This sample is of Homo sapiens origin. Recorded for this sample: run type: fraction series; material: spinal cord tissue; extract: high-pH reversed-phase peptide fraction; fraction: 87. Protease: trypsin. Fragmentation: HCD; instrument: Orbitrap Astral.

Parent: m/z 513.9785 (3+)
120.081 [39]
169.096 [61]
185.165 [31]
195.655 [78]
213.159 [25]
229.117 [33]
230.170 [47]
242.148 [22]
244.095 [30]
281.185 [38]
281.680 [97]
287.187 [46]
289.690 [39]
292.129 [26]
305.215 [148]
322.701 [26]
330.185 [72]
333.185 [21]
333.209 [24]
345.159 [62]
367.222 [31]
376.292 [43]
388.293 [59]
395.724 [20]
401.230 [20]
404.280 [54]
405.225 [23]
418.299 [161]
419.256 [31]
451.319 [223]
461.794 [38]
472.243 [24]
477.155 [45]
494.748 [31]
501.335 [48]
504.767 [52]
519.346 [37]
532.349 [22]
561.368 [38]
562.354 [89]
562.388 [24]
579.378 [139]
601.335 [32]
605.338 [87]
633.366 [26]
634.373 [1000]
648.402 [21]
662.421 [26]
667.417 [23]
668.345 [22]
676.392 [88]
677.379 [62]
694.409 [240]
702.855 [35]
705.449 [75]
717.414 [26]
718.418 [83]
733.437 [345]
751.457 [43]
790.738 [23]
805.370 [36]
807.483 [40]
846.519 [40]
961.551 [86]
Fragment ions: 451.319 [y1]; 579.378 [y2]; 694.409 [y3]; 807.483 [y4]; 418.299 [b1]; 519.346 [b2]; 634.373 [b3]; 733.437 [b4]; 846.519 [b5]; 961.551 [b6]; 561.368 [y2-H2O]; 562.354 [y2-NH3]; 281.680 [y2-NH3(2+)]; 676.392 [y3-H2O]; 677.379 [y3-NH3]; 501.335 [b2-H2O]; 705.449 [a4]; 185.165 [internal VL-CO]; 213.159 [internal VL]; 229.117 [internal LD]; 244.095 [internal DQ]; 305.215 [tag ion]
What it could be: {"(+304.21)-ITDVLDQK(+304.21)": "99%"}
Modifications: a TMTpro tag on the N-terminus and a TMTpro tag on K8
Chemical formula: C56[13C]14H120N12[15N]4O21
Calculated monoisotopic mass: 1538.9165 Da
Protein match: RUN and FYVE domain-containing protein 1 (RUFY1, Q96T51)